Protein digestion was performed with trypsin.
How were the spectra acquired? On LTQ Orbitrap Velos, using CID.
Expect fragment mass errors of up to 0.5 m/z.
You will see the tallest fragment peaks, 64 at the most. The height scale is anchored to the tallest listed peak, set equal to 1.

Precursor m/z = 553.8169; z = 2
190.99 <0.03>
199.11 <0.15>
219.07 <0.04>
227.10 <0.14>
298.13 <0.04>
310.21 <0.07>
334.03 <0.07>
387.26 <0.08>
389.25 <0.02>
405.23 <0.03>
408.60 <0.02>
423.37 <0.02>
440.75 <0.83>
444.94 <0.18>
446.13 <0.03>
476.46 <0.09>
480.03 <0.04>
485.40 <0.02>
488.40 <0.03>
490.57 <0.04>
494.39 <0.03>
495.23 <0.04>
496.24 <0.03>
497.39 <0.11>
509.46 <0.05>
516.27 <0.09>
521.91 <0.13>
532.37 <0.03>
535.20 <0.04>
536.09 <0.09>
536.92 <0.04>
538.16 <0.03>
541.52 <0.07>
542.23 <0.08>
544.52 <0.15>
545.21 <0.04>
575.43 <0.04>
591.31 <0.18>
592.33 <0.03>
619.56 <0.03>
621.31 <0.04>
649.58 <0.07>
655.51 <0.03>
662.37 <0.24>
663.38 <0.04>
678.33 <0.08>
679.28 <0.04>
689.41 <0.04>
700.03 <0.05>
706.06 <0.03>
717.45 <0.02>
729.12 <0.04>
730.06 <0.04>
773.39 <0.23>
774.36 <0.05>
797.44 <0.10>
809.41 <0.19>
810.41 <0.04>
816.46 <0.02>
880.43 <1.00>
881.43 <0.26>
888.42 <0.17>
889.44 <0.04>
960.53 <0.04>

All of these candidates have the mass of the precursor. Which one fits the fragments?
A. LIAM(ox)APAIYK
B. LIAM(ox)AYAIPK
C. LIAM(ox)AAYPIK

Option A: LIAM(ox)APAIYK.

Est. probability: 99%
Fragment ions:
ion	m/z
a2	199.11
b2	227.10
b3	298.13
y2	310.21
y3	423.37
y8++	440.75
y4	494.39
y9++	497.39
b5	516.27
y5	591.31
y5 13C	592.33
y6	662.37
y6 13C	663.38
b8	797.44
y7	809.41
y7 13C	810.41
y8	880.43
y8 13C	881.43
b9	960.53